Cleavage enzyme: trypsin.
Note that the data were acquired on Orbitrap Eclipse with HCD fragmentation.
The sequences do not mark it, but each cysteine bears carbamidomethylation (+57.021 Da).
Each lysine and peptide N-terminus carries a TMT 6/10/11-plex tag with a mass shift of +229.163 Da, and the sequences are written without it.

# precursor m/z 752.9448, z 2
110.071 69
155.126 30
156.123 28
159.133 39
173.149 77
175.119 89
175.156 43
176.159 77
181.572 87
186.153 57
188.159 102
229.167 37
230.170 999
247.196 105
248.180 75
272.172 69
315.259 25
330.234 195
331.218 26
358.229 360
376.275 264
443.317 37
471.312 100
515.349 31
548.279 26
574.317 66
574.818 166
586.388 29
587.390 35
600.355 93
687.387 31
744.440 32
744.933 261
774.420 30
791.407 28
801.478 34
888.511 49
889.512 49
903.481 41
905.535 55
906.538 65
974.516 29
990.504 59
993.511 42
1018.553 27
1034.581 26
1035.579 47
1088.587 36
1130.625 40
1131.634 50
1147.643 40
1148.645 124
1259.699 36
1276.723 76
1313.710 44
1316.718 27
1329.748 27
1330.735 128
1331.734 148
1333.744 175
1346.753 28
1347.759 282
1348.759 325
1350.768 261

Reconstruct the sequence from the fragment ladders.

Since the precursor at m/z 752.9448 has charge 2+, its neutral mass is 1503.875 Da.

Reading from the C-terminal end, the y series starts at water plus a proton (19.018):
y1 376.275: +357.257 = K(+229.16)
y(n) 905.535: +529.260 = a gap, left open
y(n) 1034.581: +129.046 = E
Subtracting the last y ion from MH+: 470.30 = a gap that may be L/I + Q, after taking off the terminal +229.16 (this step gives no order)

Starting from a proton (1.007), the b series reads from the N-terminus:
b1 358.229: +357.222 = Q with the terminal +229.16
b2 471.312: +113.083 = L/I
b3 600.355: +129.043 = E
b4 687.387: +87.032 = S
b5 774.420: +87.033 = S

The complement of y 376.275 lies 355.19 from b 774.420: a gap, left open

These steps get as far as QLESS[gap 355.19]K, leaving the gaps open. Mass does not tell L from I, so L stands for either.

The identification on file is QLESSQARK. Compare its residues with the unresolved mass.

QAR accounts for the 355.19 gap (calc. 355.197).
The whole peptide comes to 1503.877 Da, against 1503.875 measured.

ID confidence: high
Fragment assignments:
  230.170 cleaved tag
  330.234 a1
  358.229 b1
  376.275 y1
  443.317 a2
  471.312 b2
  515.349 y2-NH3
  586.388 y3-NH3
  600.355 b3
  687.387 b4
  774.420 b5
  801.478 y5-NH3
  888.511 y6-NH3
  889.512 y6-NH3 isotope
  905.535 y6
  1034.581 y7